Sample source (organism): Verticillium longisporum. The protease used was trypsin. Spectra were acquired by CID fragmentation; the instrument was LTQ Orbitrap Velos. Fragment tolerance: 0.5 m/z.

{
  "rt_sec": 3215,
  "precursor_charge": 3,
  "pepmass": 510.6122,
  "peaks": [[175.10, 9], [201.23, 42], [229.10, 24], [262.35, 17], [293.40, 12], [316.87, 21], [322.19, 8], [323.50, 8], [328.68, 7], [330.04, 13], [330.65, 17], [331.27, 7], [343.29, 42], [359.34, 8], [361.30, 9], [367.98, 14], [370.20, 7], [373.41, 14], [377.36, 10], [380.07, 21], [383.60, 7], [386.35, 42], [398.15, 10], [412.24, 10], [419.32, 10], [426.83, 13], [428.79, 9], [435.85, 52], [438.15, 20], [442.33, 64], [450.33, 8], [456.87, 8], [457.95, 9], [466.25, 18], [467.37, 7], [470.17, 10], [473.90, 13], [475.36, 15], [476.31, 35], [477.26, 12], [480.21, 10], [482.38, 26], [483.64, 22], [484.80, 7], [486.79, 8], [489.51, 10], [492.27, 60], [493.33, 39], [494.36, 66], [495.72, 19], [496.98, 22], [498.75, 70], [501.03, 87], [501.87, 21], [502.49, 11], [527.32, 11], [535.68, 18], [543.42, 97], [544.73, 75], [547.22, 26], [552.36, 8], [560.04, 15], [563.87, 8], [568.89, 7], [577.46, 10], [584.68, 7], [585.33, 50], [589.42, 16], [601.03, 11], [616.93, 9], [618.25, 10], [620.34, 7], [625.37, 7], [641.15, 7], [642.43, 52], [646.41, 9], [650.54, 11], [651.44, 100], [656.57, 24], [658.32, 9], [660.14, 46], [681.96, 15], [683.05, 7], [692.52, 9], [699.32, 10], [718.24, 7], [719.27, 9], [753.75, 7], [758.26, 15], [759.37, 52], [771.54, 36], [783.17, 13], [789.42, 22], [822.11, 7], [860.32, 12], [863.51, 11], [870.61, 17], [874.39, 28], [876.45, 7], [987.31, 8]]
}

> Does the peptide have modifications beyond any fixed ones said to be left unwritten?
Yes, it carries carbamidomethylation on C4.

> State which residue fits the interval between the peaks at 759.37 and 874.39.
Peak-to-peak difference 115.02; matches aspartate (D), residue mass 115.03.

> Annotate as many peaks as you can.
a2+	201.23
b2+	229.10
y6++	328.68
y3+	343.29
y7++	386.35
y8++	435.85
y4+	442.33
y9++	492.27
b9++	494.36
y5+	543.42
b10++	544.73
b5+	547.22
b11-H2O++	585.33
y11++	601.03
y12++	651.44
y6+	656.57
b13++	692.52
b7+	759.37
y7+	771.54
y8+	870.61
b8+	874.39

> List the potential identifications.
1) DITC[+57.0215]GIVDLTVPVK (prob. 0.99)

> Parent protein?
AA1-like domain-containing protein (HYQ45_000368, A0A8I3A3H7), residues 175 to 188 (not unique: other genes encoding it, 2).